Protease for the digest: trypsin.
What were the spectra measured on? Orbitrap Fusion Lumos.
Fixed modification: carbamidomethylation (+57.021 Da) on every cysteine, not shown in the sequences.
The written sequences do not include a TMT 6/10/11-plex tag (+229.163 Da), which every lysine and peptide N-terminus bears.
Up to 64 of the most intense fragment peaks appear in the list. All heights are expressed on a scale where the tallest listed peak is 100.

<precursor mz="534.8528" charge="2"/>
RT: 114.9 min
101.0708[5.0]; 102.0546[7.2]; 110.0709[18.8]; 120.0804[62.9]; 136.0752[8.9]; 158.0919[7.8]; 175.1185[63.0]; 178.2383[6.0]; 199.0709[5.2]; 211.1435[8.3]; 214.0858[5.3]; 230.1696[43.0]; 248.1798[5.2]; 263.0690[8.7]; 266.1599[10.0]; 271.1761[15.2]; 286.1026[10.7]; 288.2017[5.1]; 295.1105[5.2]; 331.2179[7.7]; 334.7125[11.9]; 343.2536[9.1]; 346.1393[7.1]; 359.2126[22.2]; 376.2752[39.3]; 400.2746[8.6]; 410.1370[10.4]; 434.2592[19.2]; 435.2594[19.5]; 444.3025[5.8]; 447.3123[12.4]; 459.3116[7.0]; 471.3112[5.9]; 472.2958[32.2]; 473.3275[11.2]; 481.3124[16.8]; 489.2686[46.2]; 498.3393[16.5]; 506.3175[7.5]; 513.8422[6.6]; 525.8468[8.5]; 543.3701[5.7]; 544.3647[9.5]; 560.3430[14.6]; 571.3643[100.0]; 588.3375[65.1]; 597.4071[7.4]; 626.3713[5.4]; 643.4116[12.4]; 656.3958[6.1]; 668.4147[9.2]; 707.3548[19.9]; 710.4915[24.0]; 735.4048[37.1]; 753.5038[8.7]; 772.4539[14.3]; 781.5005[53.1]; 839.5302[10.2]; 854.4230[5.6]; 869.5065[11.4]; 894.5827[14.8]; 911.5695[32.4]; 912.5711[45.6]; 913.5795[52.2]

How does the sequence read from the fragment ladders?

Neutral mass 1067.691 Da (precursor m/z 534.8528, 2+).

Starting from water plus a proton (19.018), the y series reads from the C-terminus:
y1 175.1185: +156.1007 = R
y2 288.2017: +113.0832 = L/I
y4 498.3393: +210.1376 = perhaps L/I + P (order unknown)
y5 597.4071: +99.0678 = V
y6 710.4915: +113.0844 = L/I
Interval from the last y ion to the full peptide (MH+): 358.21 = E with the terminal +229.16

Series: b; read from: N-terminus; start: a proton (1.007):
b1 359.2126: +358.2053 = E with the terminal +229.16
b2 472.2958: +113.0832 = L/I
b3 571.3643: +99.0685 = V
b4 668.4147: +97.0504 = P
b5 781.5005: +113.0858 = L/I
b6 894.5827: +113.0822 = L/I
Remaining mass between the last b ion and MH+ - H2O: 156.11 = R

ELVPLLR, calculated mass 1067.691 Da, is the peptide that was matched. Caveat: nothing in these steps tells L from I.

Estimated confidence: near certain, 99%
What each peak is: 571.3643 = b3, 175.1185 = y1, 781.5005 = b5, 230.1696 = tag ion, 472.2958 = b2, 710.4915 = y6, 359.2126 = b1, 481.3124 = y4-17, 498.3393 = y4, 271.1761 = y2-17, 894.5827 = b6, 668.4147 = b4, 753.5038 = a5, 525.8468 = precursor-18^2+, 158.0919 = y1-17, 331.2179 = a1, 597.4071 = y5, 102.0546 = imm E, 444.3025 = a2, 543.3701 = a3, 288.2017 = y2